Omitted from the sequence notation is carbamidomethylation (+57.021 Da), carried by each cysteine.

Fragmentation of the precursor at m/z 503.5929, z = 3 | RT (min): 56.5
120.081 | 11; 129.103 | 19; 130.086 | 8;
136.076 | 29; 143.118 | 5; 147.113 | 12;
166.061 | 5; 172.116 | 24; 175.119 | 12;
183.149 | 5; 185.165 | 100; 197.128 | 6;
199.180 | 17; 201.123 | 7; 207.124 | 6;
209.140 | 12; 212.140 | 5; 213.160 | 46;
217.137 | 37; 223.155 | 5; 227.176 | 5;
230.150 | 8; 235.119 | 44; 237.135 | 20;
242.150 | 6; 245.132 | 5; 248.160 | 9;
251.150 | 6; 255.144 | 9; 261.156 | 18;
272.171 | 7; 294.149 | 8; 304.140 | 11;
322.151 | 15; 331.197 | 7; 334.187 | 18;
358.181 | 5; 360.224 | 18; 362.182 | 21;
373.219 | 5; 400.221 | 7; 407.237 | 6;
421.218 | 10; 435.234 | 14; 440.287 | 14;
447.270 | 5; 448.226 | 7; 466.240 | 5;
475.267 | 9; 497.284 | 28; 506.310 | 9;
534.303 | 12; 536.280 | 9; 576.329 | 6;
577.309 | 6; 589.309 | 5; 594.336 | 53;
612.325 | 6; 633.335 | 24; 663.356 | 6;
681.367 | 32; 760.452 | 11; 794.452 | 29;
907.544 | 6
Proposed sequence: [Gln->pyro-Glu]-QIHIHTYPYTPR, probability 99%
Mods: cyclisation to pyroglutamate on the N-terminus | Chemical formula: C71H101N19O18 | Theoretical neutral mass: 1507.7572 Da | Intensity explained: 17% | Cleavages seen: 8 of 11 | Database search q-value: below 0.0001 | Source protein: Glycosyl transferase (PMI3161, B4F0X3) | Protein's organism: Proteus mirabilis | Precursor neutral mass: 1507.757 Da
Peak identities:
m/z 136.076: immonium Y
m/z 633.335: y5
m/z 362.182: b3
m/z 334.187: a3
m/z 175.119: y1
m/z 255.144: y2-17
m/z 536.280: y4
m/z 475.267: b4
m/z 272.171: y2
m/z 197.128: a2
m/z 612.325: b5
m/z 447.270: a4
m/z 373.219: y3

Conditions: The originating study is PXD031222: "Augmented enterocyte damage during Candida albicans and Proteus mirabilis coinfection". Species listed for the study: Candida albicans and Proteus mirabilis HI4320. Sample details: strain: HI4320; medium: KBM cell culture medium; treatment: none (unconditioned medium); time: 5 h. Proteins were subjected to digestion with trypsin. Instrument: Q Exactive HF.